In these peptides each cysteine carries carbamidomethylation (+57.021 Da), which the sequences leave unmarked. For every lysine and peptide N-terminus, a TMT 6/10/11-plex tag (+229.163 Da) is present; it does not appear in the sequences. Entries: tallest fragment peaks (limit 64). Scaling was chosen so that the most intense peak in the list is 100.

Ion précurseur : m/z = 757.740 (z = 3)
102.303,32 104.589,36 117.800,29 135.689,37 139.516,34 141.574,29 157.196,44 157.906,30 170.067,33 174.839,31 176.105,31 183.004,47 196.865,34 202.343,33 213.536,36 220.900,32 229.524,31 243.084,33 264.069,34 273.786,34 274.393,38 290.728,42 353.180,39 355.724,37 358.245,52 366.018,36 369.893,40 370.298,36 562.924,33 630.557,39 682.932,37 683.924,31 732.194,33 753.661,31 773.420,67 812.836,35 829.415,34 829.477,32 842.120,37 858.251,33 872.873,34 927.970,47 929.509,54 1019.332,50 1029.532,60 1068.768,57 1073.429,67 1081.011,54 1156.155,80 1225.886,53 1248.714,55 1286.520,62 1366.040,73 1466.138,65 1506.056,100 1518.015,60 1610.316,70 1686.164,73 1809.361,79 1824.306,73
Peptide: DLDISVGVVDVTENPGLSGR, probability 60%
Fragment ions: 773.42: b5 | 829.42: y8 | 929.51: b7 | 1029.53: y10

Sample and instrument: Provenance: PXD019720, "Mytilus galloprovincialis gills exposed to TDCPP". The biological source of the sample is Mytilus galloprovincialis. The sample: run type: fraction series; material: gills; mixed conditions: control, solvent control (acetone) and TDCPP 10 µg/L at 7 and 28 days; extract: high pH reversed-phase peptide fraction; fraction: fraction 3. Digestion of the proteins employed trypsin. Note that the instrument was LTQ Orbitrap Elite.